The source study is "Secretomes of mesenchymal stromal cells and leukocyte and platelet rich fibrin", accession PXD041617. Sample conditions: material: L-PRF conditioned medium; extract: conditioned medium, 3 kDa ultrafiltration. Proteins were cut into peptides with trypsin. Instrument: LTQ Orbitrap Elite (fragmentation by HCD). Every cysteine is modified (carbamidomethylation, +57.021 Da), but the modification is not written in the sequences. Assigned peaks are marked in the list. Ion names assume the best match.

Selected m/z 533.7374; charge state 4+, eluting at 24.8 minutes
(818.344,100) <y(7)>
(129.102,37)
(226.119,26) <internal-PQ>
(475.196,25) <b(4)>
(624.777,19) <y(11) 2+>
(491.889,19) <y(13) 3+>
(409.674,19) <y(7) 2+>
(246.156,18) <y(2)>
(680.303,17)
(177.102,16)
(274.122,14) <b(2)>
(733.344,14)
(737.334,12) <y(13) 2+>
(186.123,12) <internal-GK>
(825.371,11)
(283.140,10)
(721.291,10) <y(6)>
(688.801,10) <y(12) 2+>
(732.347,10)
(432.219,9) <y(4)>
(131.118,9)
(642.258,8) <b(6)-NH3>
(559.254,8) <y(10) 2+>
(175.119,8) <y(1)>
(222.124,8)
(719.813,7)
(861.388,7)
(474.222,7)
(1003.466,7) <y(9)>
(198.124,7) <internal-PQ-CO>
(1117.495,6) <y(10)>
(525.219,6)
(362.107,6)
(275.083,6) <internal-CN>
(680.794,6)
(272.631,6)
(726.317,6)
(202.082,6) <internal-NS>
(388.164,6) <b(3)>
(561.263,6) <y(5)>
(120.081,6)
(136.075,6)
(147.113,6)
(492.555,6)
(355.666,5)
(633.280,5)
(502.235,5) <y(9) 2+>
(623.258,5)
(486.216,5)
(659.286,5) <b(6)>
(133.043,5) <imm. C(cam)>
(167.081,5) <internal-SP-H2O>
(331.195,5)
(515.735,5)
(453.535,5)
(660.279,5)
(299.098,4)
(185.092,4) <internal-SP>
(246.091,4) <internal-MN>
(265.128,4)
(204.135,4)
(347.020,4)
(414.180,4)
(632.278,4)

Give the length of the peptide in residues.
Its length is 19 residues.

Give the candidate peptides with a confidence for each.
LCNSPSPQMNGKPCEGEAR 0.99

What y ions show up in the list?
y1, y2, y4, y5, y6, y7, y9, y10, y11, y12 and y13.

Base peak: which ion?
m/z 818.344 represents y(7), namely the last 7 residues (PCEGEAR), charge 1+.